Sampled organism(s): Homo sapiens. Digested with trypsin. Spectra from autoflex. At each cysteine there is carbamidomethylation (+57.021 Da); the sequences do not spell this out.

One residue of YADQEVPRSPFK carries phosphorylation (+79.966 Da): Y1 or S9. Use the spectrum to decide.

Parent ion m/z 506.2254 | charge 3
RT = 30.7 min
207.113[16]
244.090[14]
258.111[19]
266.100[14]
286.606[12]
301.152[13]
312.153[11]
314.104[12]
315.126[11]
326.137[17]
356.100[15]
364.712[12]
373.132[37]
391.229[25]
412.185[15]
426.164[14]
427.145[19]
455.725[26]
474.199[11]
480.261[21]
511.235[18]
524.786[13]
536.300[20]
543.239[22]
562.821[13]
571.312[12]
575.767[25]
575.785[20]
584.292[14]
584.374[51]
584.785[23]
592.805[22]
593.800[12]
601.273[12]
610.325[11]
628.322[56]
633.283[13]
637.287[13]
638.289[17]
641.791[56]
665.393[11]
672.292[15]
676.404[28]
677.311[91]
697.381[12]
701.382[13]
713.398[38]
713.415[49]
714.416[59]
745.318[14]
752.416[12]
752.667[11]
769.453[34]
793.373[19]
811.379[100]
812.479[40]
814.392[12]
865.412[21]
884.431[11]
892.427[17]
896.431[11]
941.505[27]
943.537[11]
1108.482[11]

When tested against y10++ at 641.791, y11++ at 677.311 and y6 at 811.379, the placement at S9 holds and the placement at Y1 does not. The modification is placed on S9, which gives YADQEVPRS(+79.97)PFK.

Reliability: very strong, 99%
Identified fragments:
  207.11 a2
  244.09 int DQ
  315.13 int ADQ
  373.13 int DQE
  391.23 y3
  455.73 y7++
  511.24 y8-H2O++
  575.77 y9-NH3++
  592.81 y10-H3PO4++
  628.32 y11-H3PO4++
  633.28 y10-NH3++
  641.79 y10++
  677.31 y11++
  713.42 y6-H3PO4
  793.37 y6-H2O
  811.38 y6
  812.48 y7-H3PO4
  892.43 y7-H2O
  941.51 y8-H3PO4